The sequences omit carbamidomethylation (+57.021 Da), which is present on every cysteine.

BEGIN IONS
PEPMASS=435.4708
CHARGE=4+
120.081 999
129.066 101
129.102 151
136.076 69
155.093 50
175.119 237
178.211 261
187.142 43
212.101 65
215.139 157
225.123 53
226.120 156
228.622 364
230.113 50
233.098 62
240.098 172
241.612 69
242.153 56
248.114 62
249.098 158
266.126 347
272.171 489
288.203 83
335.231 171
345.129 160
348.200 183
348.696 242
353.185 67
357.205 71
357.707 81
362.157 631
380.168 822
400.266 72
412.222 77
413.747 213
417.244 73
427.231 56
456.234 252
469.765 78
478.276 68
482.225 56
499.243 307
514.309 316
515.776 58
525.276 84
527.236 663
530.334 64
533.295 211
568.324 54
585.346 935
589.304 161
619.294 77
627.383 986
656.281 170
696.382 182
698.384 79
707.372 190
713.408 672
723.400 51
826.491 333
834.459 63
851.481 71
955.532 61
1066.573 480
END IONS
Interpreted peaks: 175.119 is y1, 272.171 is y2, 400.266 is y3, 514.309 is y4, 585.346 is y5, 713.408 is y6, 357.205 is y6^2, 826.491 is y7, 413.747 is y7^2, 955.532 is y8, 266.126 is b2, 380.168 is b3, 527.236 is b4, 656.281 is b5, 568.324 is y5-17, 696.382 is y6-17, 348.696 is y6-17^2, 1066.573 is y9-17, 533.295 is y9-18^2, 248.114 is b2-18, 249.098 is b2-17, 362.157 is b3-18, 499.243 is a4, 427.231 is internal LQAN, 120.081 is Imm-F
Proposed peptides:
#1 HQNFEQELQANKPR | confident, 99%
Mods: none
Formula: C74H115N25O24
Monoisotopic mass: 1737.8547 Da
Intensity explained: 63%
Order taken from the database: H1-Q2

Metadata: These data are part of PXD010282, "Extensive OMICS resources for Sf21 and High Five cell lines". Organisms in this study: Spodoptera frugiperda and Trichoplusia ni. Conditions of this sample: strain: High Five; material: cells; extract: tryptic peptides, high pH reversed-phase prefractionated; method: MaxQuant Andromeda peak list, HCD FTMS. Proteins were digested with trypsin. Multiply charged fragments may be listed at their singly charged m/z, since the data were charge-deconvoluted.